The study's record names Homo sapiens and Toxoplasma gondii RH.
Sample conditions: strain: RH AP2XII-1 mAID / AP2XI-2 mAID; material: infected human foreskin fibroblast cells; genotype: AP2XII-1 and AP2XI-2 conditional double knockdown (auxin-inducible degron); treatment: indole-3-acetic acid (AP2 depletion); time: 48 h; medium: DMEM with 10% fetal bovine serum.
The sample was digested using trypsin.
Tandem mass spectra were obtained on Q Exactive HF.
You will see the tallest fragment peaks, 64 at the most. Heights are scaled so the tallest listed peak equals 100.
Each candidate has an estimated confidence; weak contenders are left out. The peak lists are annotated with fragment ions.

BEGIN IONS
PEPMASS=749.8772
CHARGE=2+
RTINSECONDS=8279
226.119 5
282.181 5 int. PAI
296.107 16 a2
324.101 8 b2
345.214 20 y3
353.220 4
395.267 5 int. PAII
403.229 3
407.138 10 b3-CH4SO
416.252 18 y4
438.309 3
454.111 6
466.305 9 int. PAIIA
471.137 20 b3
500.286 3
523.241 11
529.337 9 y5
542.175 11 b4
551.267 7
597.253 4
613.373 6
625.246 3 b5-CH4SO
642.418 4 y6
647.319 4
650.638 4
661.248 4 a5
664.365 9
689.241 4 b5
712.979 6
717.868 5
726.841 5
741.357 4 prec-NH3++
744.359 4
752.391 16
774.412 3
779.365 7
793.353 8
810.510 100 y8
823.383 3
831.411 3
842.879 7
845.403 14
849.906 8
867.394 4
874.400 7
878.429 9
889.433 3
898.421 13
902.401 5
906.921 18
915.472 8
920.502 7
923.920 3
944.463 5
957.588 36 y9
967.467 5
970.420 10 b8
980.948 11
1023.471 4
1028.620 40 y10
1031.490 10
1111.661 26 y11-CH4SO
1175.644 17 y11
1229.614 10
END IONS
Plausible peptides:
1) C[Carbamidomethyl]YM[Oxidation]AFPAIIAPTK (prob. 99%)
Mods: carbamidomethylation on C1 and oxidation on M3
Chemical formula: C69H107N15O18S2
Precursor error: +2.6 ppm
Backbone bonds with an ion: 8 of 12
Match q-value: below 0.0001
From protein: glycine--tRNA ligase (BN1205_077460, B9QBW5)
Protein's organism: Toxoplasma gondii
Precursor neutral mass: 1497.740 Da